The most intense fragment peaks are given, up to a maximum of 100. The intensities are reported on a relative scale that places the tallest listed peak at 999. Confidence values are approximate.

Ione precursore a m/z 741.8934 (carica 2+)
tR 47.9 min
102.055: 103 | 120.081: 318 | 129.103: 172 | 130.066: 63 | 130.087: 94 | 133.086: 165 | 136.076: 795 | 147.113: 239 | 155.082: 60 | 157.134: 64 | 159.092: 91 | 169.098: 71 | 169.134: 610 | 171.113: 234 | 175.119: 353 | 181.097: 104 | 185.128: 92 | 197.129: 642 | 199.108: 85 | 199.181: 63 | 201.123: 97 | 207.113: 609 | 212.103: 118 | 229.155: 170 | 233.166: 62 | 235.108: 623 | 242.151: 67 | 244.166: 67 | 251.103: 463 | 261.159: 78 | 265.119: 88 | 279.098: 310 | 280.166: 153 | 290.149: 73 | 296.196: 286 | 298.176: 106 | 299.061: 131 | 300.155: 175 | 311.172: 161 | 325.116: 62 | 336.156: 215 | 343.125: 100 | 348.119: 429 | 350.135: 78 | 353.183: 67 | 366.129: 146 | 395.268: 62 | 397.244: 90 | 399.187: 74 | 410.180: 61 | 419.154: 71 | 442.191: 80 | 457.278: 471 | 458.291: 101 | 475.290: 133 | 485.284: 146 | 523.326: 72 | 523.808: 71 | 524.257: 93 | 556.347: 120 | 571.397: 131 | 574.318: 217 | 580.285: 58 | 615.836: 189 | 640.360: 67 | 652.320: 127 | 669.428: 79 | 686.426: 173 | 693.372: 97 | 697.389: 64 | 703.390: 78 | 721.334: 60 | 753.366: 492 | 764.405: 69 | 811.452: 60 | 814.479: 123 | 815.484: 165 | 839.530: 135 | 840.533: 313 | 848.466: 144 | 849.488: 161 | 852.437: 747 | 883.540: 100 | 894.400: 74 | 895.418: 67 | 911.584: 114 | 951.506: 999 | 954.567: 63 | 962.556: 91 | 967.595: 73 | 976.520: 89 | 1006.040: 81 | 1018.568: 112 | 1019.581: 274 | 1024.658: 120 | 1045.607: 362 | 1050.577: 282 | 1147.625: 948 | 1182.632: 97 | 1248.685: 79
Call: AYTPVVVTQWYR
Conf.: very high
PTMs: none | Formula: C71H103N17O18 | Bonds covered: 9 of 11 | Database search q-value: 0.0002 | Species: Homo sapiens | Neutral mass: 1481.772 Da
Marked peaks: 136.076 is Imm-Y | 159.092 is Imm-W | 175.119 is y1 | 207.113 is a2 | 235.108 is b2 | 280.166 is internal-TPV-H2O | 296.196 is internal-PVV | 298.176 is internal-TPV | 336.156 is b3 | 395.268 is internal-PVVV | 397.244 is internal-TPVV | 524.257 is y3 | 574.318 is y9++ | 615.836 is y10-H2O++ | 652.320 is y4 | 753.366 is y5 | 852.437 is y6 | 951.506 is y7 | 1050.577 is y8 | 1147.625 is y9 | 1248.685 is y10

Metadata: Sample species: Homo sapiens. Sample details: treatment: bait: biotinylated LINC00955 RNA probe. Cleavage enzyme: trypsin. Mass spectrometer: Q Exactive HF. Fragmentation method: HCD.